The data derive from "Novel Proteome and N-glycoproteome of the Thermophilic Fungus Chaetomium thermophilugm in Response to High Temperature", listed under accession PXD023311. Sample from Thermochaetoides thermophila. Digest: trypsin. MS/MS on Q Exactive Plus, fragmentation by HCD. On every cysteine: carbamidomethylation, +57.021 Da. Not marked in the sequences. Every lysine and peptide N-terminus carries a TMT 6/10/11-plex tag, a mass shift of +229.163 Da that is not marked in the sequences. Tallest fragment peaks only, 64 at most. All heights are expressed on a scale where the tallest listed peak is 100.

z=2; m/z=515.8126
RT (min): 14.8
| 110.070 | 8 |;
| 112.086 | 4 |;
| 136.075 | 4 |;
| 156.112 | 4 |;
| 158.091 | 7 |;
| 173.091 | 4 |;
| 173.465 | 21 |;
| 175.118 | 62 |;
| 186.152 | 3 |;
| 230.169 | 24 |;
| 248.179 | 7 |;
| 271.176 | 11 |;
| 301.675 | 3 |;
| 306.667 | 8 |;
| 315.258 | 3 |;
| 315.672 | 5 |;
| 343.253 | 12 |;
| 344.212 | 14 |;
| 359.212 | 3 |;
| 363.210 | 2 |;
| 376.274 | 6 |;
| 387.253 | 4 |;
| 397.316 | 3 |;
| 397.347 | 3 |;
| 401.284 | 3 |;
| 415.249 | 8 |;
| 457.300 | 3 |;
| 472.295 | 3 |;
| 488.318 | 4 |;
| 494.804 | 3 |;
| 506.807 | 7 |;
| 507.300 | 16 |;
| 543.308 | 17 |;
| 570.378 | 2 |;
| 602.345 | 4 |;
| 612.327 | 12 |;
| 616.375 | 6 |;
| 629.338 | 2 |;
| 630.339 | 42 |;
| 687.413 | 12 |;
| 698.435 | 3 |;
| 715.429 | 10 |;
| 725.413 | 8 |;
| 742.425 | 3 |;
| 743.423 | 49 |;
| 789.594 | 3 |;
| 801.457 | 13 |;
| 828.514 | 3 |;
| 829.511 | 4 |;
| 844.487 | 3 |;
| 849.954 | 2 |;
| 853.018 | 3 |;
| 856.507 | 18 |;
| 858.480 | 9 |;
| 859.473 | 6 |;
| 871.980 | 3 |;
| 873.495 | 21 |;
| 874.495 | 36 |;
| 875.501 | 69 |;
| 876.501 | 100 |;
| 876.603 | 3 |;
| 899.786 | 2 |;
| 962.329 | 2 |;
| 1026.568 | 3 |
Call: NAQSLLR
Posterior probability: 99%
Chemical formula: C41[13C]4H80N13[15N]O13 | Monoisotopic mass: 1029.6134 Da | Precursor mass error: -2.7 ppm | Intensity explained: 46% | Bonds covered: 6 of 6 | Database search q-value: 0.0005 | Species: Chaetomium thermophilum | Neutral mass: 1029.611 Da
Identified fragments:
112.09: imm. R-NH3
158.09: y1-NH3
175.12: y1
230.17: cleaved tag
271.18: y2-NH3
344.21: b1
387.25: a2
401.28: y3
415.25: b2
488.32: y4
506.81: parent-H2O^2
507.30: parent-NH3^2
543.31: b3
602.35: a4
612.33: b4-H2O
616.38: y5
630.34: b4
687.41: y6
715.43: a5
725.41: b5-H2O
743.42: b5
828.51: a6
856.51: b6